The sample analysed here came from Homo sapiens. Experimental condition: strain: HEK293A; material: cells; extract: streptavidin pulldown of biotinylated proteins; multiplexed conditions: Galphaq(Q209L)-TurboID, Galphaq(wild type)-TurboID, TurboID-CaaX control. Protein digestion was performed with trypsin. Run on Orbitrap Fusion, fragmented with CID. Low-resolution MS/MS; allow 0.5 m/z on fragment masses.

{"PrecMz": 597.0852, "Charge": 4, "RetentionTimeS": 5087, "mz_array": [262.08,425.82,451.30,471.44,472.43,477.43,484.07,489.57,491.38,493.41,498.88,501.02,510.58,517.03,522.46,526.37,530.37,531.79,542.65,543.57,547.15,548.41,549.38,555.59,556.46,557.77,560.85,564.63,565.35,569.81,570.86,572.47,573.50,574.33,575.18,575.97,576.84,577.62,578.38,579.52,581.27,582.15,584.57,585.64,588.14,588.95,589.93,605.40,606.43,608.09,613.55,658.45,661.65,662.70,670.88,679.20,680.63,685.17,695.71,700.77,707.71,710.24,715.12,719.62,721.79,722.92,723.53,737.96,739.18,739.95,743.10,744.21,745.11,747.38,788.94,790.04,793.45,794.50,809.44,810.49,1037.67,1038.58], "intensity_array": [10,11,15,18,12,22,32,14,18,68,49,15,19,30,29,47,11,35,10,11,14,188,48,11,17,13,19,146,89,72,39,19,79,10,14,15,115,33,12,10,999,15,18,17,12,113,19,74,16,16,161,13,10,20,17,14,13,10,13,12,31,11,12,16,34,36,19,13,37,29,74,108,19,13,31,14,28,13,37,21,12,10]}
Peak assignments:
548.41	y2 +PK[TMTpro]
809.44	y4 +NM[Oxidation]
588.95	y7^2 +MHV
605.40	b5^2
788.94	b8^2 +MHV
564.63	b9^3 +N
613.55	b10^3 +M[Oxidation]
549.38	y2 iso1
810.49	y4 iso1
Call: [TMTpro]-LK[TMTpro]M[Oxidation]PDMHVNM[Oxidation]PK[TMTpro]
P(correct): 80%
Runners-up: [TMTpro]-LK[TMTpro]M[Oxidation]PDM[Oxidation]HVNMPK[TMTpro] (prob. 10%); [TMTpro]-LK[TMTpro]MPDM[Oxidation]HVNM[Oxidation]PK[TMTpro] (prob. 5%)
From protein: Neuroblast differentiation-associated protein AHNAK (AHNAK, Q09666); Residues: 3281-3292